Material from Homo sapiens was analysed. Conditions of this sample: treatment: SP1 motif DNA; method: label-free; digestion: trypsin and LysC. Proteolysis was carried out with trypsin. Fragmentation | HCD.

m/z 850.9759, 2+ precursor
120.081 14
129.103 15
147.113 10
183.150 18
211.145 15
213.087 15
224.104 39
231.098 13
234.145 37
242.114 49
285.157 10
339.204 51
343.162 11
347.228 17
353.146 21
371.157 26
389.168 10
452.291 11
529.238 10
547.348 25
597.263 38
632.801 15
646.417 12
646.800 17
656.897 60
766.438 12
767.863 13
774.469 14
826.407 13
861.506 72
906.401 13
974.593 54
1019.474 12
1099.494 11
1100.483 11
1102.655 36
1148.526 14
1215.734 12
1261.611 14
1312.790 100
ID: GTTEPLQISQVSLISK
Assignment confidence: almost certain
Modifications: none
Precursor mass error: +1.0 ppm
Explained intensity: 70%
Organism: Homo sapiens
Observed mass: 1699.937 Da
Residues the ladder does not order: G1-E4, S12-L13
Interpreted peaks:
147.113 y1 +K
234.145 y2 +S
347.228 y3 +I
547.348 y5 +SL
646.417 y6 +V
774.469 y7 +Q
861.506 y8 +S
974.593 y9 +I
1102.655 y10 +Q
1215.734 y11 +L
1312.790 y12 +P
656.897 y12^2
389.168 b4
129.103 y1-18
242.114 b3-18
371.157 b4-18
183.150 internal PL-28
211.145 internal PL
213.087 internal TE-18
231.098 internal TE
339.204 internal PLQ
452.291 internal PLQI
Looks chimeric with: EQRDPTVHDDVLELEMDELNR [z=3] - b4 529.238, b7 826.407, y7 906.401, y9 1148.526, y10 1261.611